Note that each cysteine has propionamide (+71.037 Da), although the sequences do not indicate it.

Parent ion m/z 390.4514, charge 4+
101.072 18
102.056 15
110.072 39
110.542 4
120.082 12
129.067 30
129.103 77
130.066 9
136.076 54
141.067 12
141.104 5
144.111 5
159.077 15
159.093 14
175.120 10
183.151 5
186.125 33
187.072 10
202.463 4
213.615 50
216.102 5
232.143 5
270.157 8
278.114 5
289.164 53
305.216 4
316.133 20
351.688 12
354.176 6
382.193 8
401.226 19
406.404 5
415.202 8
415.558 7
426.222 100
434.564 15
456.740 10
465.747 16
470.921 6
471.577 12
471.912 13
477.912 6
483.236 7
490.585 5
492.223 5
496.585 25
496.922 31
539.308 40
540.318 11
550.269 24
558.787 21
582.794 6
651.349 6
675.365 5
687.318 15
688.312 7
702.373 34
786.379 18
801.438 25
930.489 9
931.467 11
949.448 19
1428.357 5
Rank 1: AGEGKWEVYIHGGR
Confidence: 99%
Also possible: n/a
Modified residues: none | Error: +4.9 ppm | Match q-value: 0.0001
Fragment annotation:
426.222 y4
136.076 imm. Y
289.164 y3
213.615 y4++
539.308 y5
110.072 imm. H
702.373 y6
186.125 internal-GK
496.922 y13+++ isotope
129.067 b2
801.438 y7
496.585 y13+++
550.269 y9-NH3++
558.787 y9++
316.133 internal-WE
401.226 y7++
101.072 a2
465.747 y8++
434.564 y11+++
159.077 internal-GE-CO
102.056 imm. E
159.093 imm. W
351.688 y6++
187.072 internal-GE
175.120 y1
456.740 y8-H2O++
930.489 y8
270.157 y5++
415.202 internal-WEV
415.558 y10+++
651.349 y11++
232.143 y2

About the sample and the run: Derived from Desulfofundulus sp. TPOSR. Experimental condition: strain: TPOSR (DSM 110707); genome: GCF_011393055.1; material: cells; treatment: lactate (20 mM) as electron donor; time: mid-exponential phase. Digested with trypsin. Recorded with HCD fragmentation (instrument: Orbitrap Exploris 480).